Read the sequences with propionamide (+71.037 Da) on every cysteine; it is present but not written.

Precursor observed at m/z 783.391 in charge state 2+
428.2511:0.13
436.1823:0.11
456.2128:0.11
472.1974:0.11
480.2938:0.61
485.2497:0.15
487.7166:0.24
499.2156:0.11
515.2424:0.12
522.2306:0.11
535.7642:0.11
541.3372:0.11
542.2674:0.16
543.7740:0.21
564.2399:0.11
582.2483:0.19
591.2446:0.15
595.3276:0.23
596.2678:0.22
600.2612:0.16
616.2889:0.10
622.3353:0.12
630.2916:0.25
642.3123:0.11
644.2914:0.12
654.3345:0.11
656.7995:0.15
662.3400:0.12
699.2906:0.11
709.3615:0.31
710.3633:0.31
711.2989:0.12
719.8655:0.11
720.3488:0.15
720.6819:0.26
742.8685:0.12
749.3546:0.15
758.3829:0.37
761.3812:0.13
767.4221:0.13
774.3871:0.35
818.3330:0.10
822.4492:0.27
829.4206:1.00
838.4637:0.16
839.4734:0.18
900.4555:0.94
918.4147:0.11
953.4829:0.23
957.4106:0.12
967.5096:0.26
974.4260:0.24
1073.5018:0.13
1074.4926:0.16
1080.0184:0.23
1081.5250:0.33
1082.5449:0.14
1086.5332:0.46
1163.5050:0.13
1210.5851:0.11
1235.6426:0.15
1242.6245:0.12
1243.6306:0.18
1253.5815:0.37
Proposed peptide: QAIGDQMLSYNLGR
Confidence: 0.90
Mods: none
Molecular formula: C66H108N20O22S
Monoisotopic mass: 1564.7668 Da
Matched intensity: 19%
Protein match: E3 ubiquitin-protein ligase HECW2 (HECW2, Q9P2P5)
Position in protein: 292-305
Residues whose order the peaks leave open: Q1-I3, G4-D5, Y10-R14
Identified fragments:
622.3353: y5
709.3615: y6
822.4492: y7
953.4829: y8
1081.5250: y9
1253.5815: y11
710.3633: y13-H2O²⁺
596.2678: b6-NH3
774.3871: precursor-H2O²⁺
Probably co-isolated: TSPTQESCTVGVWAAYDPVHK/3 at m/z 783.05, with y4 480.2938, b5 515.2424, y6 758.3829, y7 829.4206, y8 900.4555, y9 1086.5332, y11 1242.6245

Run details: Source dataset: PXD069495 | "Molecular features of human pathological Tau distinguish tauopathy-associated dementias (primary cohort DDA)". The sample derives from Homo sapiens. Sample conditions: material: cerebral cortex; clinical group: chronic traumatic encephalopathy; extract: sarkosyl-insoluble fraction. Cleavage enzyme: trypsin. The instrument in this experiment was timsTOF Pro.